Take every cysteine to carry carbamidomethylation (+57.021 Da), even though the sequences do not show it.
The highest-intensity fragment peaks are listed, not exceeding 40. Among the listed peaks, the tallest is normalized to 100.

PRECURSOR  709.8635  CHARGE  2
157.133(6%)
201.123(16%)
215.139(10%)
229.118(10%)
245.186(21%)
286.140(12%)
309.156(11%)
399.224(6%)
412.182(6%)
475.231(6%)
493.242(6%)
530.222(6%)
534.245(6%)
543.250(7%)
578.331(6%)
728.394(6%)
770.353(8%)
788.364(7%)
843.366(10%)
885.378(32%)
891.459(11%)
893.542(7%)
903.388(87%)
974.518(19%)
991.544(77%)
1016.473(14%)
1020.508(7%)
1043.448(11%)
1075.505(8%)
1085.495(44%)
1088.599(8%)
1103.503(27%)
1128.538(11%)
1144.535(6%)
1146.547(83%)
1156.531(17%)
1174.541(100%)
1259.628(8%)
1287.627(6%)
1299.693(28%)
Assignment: EIMREEDISAIL, probability 0.99
Modified residues: none; Error: +0.1 ppm; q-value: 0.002; Organism: Caenorhabditis elegans
Peaks accounted for: 201.123 int. IS, 215.139 a2, 229.118 int. DI, 245.186 y2, 530.222 int. REED, 543.250 b9-H2O^2, 770.353 b6-H2O, 788.364 b6, 885.378 b7-H2O, 903.388 b7, 1016.473 b8, 1075.505 a9, 1085.495 b9-H2O, 1103.503 b9, 1146.547 a10, 1156.531 b10-H2O, 1174.541 b10, 1259.628 a11, 1287.627 b11

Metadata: The sample originates from Caenorhabditis elegans. Sample details: strain: syp-4::ha(ie29); gfp::cosa-1(meIs8); genotype: HA-tagged SYP-4, GFP-tagged COSA-1; material: meiotic nuclei from germline; time: young adult (48 hours after L1); medium: peptone-enriched nematode growth medium with E. coli OP50; treatment: bait: anti-HA antibody (SYP-4::HA); extract: anti-HA immunoprecipitation, in-gel digestion. Enzyme: chymotrypsin.